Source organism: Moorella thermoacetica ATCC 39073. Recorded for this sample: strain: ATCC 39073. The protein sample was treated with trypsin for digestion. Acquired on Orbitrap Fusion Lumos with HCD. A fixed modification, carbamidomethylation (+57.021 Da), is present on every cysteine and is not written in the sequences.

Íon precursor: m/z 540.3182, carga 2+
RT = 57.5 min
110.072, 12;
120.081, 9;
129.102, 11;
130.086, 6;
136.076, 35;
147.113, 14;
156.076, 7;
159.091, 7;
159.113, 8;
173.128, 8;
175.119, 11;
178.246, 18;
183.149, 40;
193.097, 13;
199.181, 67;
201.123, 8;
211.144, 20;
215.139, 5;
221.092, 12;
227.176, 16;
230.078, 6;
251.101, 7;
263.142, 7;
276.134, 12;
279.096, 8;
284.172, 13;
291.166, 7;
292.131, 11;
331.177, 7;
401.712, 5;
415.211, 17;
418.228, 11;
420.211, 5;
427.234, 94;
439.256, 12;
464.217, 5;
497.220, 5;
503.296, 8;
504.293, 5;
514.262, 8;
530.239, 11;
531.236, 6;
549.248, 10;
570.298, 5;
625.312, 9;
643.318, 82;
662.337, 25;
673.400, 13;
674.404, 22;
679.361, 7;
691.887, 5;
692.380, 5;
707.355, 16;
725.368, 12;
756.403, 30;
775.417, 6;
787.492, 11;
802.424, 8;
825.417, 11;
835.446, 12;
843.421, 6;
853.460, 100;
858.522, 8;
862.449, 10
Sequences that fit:
1. IIPILDMHK: 99%
Calculated monoisotopic mass: 1078.6209 Da
Error: +0.9 ppm
Bonds covered: 7 of 8
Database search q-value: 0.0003
Precursor neutral mass: 1078.622 Da
Matched peaks:
110.072, 12 (imm(H));
120.081, 9 (?);
129.102, 11 (y1-H2O);
130.086, 6 (y1-NH3);
136.076, 35 (?);
147.113, 14 (y1);
156.076, 7 (?);
159.091, 7 (?);
159.113, 8 (?);
173.128, 8 (?);
175.119, 11 (?);
178.246, 18 (?);
183.149, 40 (internal-IP-CO);
193.097, 13 (?);
199.181, 67 (a2);
201.123, 8 (?);
211.144, 20 (internal-IP);
215.139, 5 (?);
221.092, 12 (?);
227.176, 16 (b2);
230.078, 6 (?);
251.101, 7 (?);
263.142, 7 (?);
276.134, 12 (?);
279.096, 8 (?);
284.172, 13 (y2);
291.166, 7 (?);
292.131, 11 (?);
331.177, 7 (?);
401.712, 5 (?);
415.211, 17 (y3);
418.228, 11 (y7-H2O++);
420.211, 5 (?);
427.234, 94 (y7++);
439.256, 12 (internal-PILD);
464.217, 5 (?);
497.220, 5 (internal-LDMH);
503.296, 8 (?);
504.293, 5 (?);
514.262, 8 (?);
530.239, 11 (y4);
531.236, 6 (?);
549.248, 10 (?);
570.298, 5 (internal-PILDM);
625.312, 9 (y5-H2O);
643.318, 82 (y5);
662.337, 25 (?);
673.400, 13 (?);
674.404, 22 (?);
679.361, 7 (?);
691.887, 5 (?);
692.380, 5 (?);
707.355, 16 (internal-PILDMH);
725.368, 12 (?);
756.403, 30 (y6);
775.417, 6 (?);
787.492, 11 (?);
802.424, 8 (?);
825.417, 11 (?);
835.446, 12 (y7-H2O);
843.421, 6 (?);
853.460, 100 (y7);
858.522, 8 (?);
862.449, 10 (?)
Probable second peptide in the scan: REEVEISILEEGSK [z=3] - y3 = 291.166 | y4 = 420.211 | b4 = 514.262 | y5 = 549.248 | y6 = 662.337 | y7 = 775.417 | b7 = 843.421 | y8 = 862.449